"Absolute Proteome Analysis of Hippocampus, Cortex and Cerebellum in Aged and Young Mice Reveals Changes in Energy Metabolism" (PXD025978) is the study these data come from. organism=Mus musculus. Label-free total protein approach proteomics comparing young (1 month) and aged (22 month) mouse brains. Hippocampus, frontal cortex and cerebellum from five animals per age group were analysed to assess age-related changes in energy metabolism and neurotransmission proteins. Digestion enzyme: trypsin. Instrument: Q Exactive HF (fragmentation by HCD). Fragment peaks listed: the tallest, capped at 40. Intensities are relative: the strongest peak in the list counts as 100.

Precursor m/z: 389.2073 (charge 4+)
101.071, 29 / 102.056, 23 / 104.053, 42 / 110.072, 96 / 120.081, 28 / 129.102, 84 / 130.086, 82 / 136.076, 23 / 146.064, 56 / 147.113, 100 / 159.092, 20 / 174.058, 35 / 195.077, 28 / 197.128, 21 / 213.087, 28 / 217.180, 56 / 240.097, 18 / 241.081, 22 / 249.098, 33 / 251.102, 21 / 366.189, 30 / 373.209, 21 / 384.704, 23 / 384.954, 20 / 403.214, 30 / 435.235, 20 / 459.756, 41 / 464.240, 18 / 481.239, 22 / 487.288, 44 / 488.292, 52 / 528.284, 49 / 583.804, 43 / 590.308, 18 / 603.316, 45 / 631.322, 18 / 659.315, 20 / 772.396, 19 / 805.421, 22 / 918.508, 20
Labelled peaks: 101.071 a1, 102.056 immonium E, 110.072 immonium H, 120.081 immonium F, 129.102 y1-H2O, 130.086 y1-NH3, 147.113 y1, 240.097 b2-H2O, 241.081 b2-NH3, 373.209 y3, 384.704 p-H2O++++, 384.954 p-NH3++++, 403.214 y6++, 459.756 y7++, 481.239 b4-H2O, 528.284 y8++, 583.804 y9-NH3++, 631.322 b10-NH3++, 805.421 y6, 918.508 y7
Interpretation: QEIQHLFREPEK
Est. probability: 90%
Molecular formula: C69H108N20O21 | Theoretical neutral mass: 1552.7998 Da | Matched intensity: 56% | Backbone bonds with an ion: 5 of 11 | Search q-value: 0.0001 | Stretches of unproven order: Q1-Q4, F7-E9, P10-E11